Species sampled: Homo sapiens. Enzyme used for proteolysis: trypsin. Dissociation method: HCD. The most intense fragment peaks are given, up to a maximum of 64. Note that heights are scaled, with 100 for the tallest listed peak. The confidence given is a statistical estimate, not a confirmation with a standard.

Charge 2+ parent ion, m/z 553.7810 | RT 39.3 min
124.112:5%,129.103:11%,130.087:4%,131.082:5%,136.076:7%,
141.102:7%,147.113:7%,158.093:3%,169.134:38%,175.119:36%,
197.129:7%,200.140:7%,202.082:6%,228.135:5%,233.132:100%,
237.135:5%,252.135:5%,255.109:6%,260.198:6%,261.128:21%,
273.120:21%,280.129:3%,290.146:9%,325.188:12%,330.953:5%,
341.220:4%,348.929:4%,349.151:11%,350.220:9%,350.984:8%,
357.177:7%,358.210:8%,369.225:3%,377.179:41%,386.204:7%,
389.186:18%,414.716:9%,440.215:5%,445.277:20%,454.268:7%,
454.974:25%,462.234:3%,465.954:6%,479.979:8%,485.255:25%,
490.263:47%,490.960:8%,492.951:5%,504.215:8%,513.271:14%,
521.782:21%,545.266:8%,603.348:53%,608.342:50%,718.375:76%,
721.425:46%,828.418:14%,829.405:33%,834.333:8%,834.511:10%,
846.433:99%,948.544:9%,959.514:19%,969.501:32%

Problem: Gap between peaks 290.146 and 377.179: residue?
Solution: The separation is 87.033, consistent with serine (S) at residue mass 87.032.

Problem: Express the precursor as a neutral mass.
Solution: Mass (neutral) 1105.547 Da, computed as (m/z − 1.00728) × 2.

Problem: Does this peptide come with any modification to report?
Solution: Yes. On the peptide: oxidation on M1.

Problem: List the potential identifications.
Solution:
1. M[+15.9949]LQDLLSDR 0.99

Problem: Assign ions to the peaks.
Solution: 175.119 = y1, 290.146 = y2, 377.179 = y3, 490.263 = y4, 603.348 = y5, 718.375 = y6, 846.433 = y7, 959.514 = y8, 261.128 = b2, 389.186 = b3, 504.215 = b4, 158.093 = y1-NH3, 273.120 = y2-NH3, 828.418 = y7-H2O, 829.405 = y7-NH3, 414.716 = y7-H2O²⁺, 197.129 = b2-CH4SO, 325.188 = b3-CH4SO, 440.215 = b4-CH4SO, 233.132 = a2, 521.782 = parent-CH4SO²⁺, 545.266 = parent-NH3²⁺, 357.177 = int(LQD)

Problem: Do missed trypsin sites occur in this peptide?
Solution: Missed cleavages: none.

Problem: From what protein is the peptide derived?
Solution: Myomegalin (PDE4DIP, Q5VU43), residues 626 to 634.